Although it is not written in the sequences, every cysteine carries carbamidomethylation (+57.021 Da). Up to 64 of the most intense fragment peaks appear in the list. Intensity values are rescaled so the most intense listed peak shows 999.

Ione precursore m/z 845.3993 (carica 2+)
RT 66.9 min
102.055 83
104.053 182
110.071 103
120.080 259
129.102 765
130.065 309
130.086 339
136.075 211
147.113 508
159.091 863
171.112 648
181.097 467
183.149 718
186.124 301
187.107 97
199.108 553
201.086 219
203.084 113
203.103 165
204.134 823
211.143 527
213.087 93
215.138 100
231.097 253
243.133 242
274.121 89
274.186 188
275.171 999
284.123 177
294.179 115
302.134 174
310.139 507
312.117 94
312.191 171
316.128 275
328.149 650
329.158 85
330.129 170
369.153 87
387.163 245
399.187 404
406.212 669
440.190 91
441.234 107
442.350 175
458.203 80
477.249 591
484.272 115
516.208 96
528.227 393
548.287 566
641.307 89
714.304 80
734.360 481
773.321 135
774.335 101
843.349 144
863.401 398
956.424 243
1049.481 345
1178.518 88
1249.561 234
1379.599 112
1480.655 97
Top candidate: LPTEAEWEWAAMAGK - 0.99
Molecular formula: C77H112N18O23S; Mass error: -1.7 ppm; Share of listed intensity explained: 87%; Order not shown by the fragments: L1-P2
Ion assignments:
102.055 83 "immonium E"
104.053 182 "immonium M"
110.071 103 "?"
120.080 259 "?"
129.102 765 "y1-H2O+"
130.065 309 "?"
130.086 339 "y1-NH3+"
136.075 211 "?"
147.113 508 "y1+"
159.091 863 "immonium W"
171.112 648 "int. PT-CO"
181.097 467 "int. PT-H2O"
183.149 718 "a2+"
186.124 301 "y2-H2O+"
187.107 97 "y2-NH3+"
199.108 553 "int. PT"
201.086 219 "int. EA"
203.084 113 "int. AM"
203.103 165 "int. TE-CO"
204.134 823 "y2+"
211.143 527 "b2+"
213.087 93 "int. TE-H2O"
215.138 100 "?"
231.097 253 "int. TE"
243.133 242 "?"
274.121 89 "int. AAM"
274.186 188 "?"
275.171 999 "y3+"
284.123 177 "int. TEA-H2O"
294.179 115 "b3-H2O+"
302.134 174 "int. TEA"
310.139 507 "int. PTE-H2O"
312.117 94 "int. EAE-H2O"
312.191 171 "b3+"
316.128 275 "int. EW"
328.149 650 "int. PTE"
329.158 85 "int. WAA"
330.129 170 "int. EAE"
369.153 87 "int. AEW-H2O"
387.163 245 "int. AEW"
399.187 404 "int. PTEA"
406.212 669 "y4+"
440.190 91 "?"
441.234 107 "b4+"
442.350 175 "?"
458.203 80 "int. EWAA"
477.249 591 "y5+"
484.272 115 "?"
516.208 96 "int. EAEW"
528.227 393 "int. PTEAE"
548.287 566 "y6+"
641.307 89 "b6+"
714.304 80 "int. PTEAEW"
734.360 481 "y7+"
773.321 135 "?"
774.335 101 "?"
843.349 144 "?"
863.401 398 "y8+"
956.424 243 "b8+"
1049.481 345 "y9+"
1178.518 88 "y10+"
1249.561 234 "y11+"
1379.599 112 "?"
1480.655 97 "?"

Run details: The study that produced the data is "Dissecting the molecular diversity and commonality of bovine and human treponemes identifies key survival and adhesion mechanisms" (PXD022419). Recorded for this sample: material: cell pellet. Enzymatic digestion was performed using trypsin. Tandem mass spectra were obtained on Q Exactive.